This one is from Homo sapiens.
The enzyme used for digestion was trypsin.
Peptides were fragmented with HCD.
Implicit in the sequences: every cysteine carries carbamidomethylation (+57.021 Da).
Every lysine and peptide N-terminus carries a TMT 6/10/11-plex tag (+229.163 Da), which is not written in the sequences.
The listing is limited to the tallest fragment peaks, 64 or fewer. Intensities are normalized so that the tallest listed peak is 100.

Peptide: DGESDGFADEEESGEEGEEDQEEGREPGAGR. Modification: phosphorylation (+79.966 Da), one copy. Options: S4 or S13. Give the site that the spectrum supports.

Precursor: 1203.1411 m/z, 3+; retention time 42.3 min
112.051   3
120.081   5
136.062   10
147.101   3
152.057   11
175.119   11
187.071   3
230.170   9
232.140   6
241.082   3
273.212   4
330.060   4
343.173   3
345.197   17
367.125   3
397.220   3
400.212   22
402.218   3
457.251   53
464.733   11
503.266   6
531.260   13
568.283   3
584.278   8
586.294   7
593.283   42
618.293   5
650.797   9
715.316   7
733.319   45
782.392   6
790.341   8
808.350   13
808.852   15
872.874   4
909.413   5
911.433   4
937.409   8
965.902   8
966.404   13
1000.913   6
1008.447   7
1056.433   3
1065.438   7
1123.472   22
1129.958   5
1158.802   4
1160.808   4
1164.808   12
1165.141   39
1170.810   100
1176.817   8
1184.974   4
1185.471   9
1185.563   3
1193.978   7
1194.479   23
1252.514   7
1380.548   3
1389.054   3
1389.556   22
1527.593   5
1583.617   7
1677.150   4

With the modification at S13, the peptide reads DGESDGFADEEES(ph)GEEGEEDQEEGREPGAGR. Looking at b5+ at 733.319, b6+ at 790.341 and b9+ at 1123.472, the match is with S13, not with S4.

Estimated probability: 0.99
Labelled peaks: 120.08 imm F, 175.12 y1+, 187.07 internal GE, 230.17 cleaved tag, 232.14 y2+, 343.17 y4-NH3+, 345.20 b1+, 400.21 y8++, 402.22 b2+, 457.25 y5+, 464.73 y9++, 503.27 a3+, 531.26 b3+, 568.28 y6-H2O+, 584.28 y11-H2O++, 586.29 y6+, 593.28 y11++, 618.29 b4+, 650.80 y12++, 715.32 y13++, 733.32 b5+, 782.39 y8-NH3+, 790.34 b6+, 808.35 y15++, 808.85 y15++ iso1, 872.87 y16++, 909.41 a7+, 911.43 y9-NH3+, 937.41 b7+, 965.90 y18++, 966.40 y18++ iso1, 1008.45 b8+, 1123.47 b9+, 1185.56 y11+, 1193.98 y22-H3PO4++, 1252.51 b10+, 1389.05 y26-H3PO4++